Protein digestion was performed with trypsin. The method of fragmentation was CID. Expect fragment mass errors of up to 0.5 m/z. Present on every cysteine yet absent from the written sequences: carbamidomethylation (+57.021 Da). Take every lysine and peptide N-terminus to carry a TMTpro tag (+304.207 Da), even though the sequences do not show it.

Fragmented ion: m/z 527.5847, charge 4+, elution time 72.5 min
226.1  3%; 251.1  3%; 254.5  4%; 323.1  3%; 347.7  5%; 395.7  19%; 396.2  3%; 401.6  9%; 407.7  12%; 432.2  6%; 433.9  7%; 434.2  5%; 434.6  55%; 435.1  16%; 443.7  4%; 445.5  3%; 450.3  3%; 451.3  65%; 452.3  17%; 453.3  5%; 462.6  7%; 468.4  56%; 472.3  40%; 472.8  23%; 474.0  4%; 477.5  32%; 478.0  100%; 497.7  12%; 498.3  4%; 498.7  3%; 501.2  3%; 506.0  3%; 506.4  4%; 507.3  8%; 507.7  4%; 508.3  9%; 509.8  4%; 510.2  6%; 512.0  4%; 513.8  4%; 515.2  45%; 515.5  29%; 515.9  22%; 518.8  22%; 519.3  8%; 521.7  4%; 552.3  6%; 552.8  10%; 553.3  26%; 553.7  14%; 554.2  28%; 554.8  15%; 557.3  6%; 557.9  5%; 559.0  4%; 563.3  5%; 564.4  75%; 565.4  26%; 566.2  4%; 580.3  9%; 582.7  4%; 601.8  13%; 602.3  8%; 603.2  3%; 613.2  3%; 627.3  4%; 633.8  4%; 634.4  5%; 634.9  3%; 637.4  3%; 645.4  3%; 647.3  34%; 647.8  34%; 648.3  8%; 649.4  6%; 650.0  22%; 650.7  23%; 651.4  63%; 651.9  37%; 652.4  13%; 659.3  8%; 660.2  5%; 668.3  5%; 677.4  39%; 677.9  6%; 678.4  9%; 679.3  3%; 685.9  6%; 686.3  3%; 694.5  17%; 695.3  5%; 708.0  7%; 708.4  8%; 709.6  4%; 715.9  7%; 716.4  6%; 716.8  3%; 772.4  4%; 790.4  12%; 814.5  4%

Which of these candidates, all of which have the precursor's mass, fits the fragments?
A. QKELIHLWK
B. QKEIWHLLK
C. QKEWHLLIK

Chosen: B (QKEIWHLLK). The b and y ion matches total 11 for A, 17 for B and 15 for C.

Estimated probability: 98%
Peaks accounted for: y4^2 at 407.7, y1 at 451.3, y1 iso1 at 452.3, b6^3 at 478.0, b3^2 at 497.7, b7^3 at 515.5, b4^2 at 554.2, y2 at 564.4, y2 iso1 at 565.4, b5^2 at 647.3, y3 at 677.4, y4 at 814.5